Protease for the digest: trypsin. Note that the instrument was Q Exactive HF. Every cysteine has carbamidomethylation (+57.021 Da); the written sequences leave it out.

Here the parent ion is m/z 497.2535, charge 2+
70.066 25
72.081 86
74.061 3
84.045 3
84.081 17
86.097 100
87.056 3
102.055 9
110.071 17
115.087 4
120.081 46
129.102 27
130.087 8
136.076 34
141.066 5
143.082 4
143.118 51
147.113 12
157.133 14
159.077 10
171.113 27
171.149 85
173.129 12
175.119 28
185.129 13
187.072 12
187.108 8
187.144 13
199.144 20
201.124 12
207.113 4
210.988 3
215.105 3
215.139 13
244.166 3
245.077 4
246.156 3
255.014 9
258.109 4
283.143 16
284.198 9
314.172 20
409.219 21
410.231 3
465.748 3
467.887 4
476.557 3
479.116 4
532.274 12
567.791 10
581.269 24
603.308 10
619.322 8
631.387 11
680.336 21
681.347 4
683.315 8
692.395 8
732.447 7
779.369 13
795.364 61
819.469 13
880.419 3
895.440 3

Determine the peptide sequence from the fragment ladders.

Precursor m/z 497.2535, charge 2+, neutral mass 992.492 Da.

The y ladder begins at 19.018 (water plus a proton) and is read from the C-terminus:
y1 175.119: +156.101 = R
y2 246.156: +71.037 = A
y3 409.219: +163.063 = Y
y5 581.269: +172.050 = maybe D + G; order not shown
y6 680.336: +99.067 = V
y7 795.364: +115.028 = D
Going from the last y ion to the whole peptide (MH+): 198.14 = maybe V + V

b ladder from the N-terminus, baseline proton = 1.007:
b2 199.144: +198.137 = maybe V + V
b3 314.172: +115.028 = D

The steps fix [gap 198.137]DV[gap 172.050]YAR, where a mass stands for residues that they leave open.

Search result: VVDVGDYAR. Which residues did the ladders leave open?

Gap 198.137 -> VV (198.137)
Gap 172.050 -> GD (172.048)
The whole peptide comes to 992.493 Da, against 992.492 measured.

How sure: 0.98
Annotated peaks: 72.08: Imm-V, 136.08: Imm-Y, 171.15: a2, 175.12: y1, 199.14: b2, 246.16: y2, 314.17: b3, 409.22: y3, 581.27: y5, 680.34: y6, 795.36: y7